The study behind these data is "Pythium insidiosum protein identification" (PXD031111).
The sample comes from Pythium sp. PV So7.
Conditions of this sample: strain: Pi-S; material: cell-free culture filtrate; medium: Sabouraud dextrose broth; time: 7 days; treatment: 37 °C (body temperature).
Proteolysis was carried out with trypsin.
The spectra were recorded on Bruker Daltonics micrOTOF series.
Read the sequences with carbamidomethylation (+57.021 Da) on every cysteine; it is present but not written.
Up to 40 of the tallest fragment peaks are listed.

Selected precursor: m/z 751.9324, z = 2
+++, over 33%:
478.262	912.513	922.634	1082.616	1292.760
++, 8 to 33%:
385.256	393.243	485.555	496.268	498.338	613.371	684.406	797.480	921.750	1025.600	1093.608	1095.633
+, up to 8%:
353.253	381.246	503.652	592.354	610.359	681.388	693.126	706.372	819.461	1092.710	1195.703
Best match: [Gln->pyro-Glu]-QVPIGLDLADILPR - high
Elemental formula: C69H115N17O20
Monoisotopic mass: 1501.8504 Da
Error: -0.1 ppm
Share of listed intensity explained: 71%
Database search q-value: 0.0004
Source protein: 1,3-beta-glucanosyltransferase (P43SY_004664, A0AAD5M1V6)
Protein positions: 244-257
Observed mass: 1501.850 Da
Marked peaks: 381.246 internal PIGL, 385.256 y(3), 478.262 b(5), 498.338 y(4), 613.371 y(5), 684.406 y(6), 706.372 b(7), 797.480 y(7), 819.461 b(8), 912.513 y(8), 1025.600 y(9), 1082.616 y(10), 1195.703 y(11), 1292.760 y(12)